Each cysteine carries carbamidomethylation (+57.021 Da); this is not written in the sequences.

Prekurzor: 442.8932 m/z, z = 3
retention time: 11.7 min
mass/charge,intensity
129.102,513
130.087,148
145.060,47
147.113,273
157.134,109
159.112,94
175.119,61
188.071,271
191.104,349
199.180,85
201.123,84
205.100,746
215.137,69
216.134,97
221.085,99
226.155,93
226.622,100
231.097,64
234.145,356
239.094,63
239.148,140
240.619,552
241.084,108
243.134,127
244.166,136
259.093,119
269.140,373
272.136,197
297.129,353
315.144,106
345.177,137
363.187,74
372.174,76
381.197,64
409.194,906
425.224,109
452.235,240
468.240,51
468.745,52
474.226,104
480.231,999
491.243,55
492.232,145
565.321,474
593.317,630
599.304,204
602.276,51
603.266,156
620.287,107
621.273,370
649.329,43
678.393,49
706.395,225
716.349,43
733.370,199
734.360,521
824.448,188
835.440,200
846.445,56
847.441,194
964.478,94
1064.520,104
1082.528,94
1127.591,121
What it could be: {"RDHALLEEQ(+0.98)SK": 0.99}
Modifications: deamidation on Q9; Matched intensity: 69%; Backbone bonds with an ion: 9 of 10; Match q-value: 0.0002; Source protein: Alpha-actinin-4 (ACTN4, O43707); Observed mass: 1325.658 Da
Fragment annotation: y1-H2O (129.10), y1-NH3 (130.09), y1 (147.11), b3 2+ (205.10), int LE-CO (215.14), y2-H2O (216.13), int EE-CO (231.10), y2 (234.15), b4 2+ (240.62), int EE-H2O (241.08), int LE (243.13), int EE (259.09), b2 (272.14), y3-H2O (345.18), y3 (363.19), int LEE (372.17), a3 (381.20), b3 (409.19), a4 (452.24), y4-H2O (474.23), b4 (480.23), y4 (492.23), a5 (565.32), b5 (593.32), y5-H2O (603.27), y5 (621.27), b6 (706.40), y6-H2O (716.35), y6 (734.36), b7 (835.44), y7 (847.44), b8 (964.48)

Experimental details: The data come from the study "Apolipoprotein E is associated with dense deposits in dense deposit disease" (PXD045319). Sample source (organism): Homo sapiens. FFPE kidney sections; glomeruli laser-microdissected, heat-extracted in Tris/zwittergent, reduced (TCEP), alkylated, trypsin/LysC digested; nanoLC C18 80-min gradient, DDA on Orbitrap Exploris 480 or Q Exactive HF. Sample conditions: material: laser-microdissected glomeruli (FFPE kidney biopsy). Protease used: trypsin.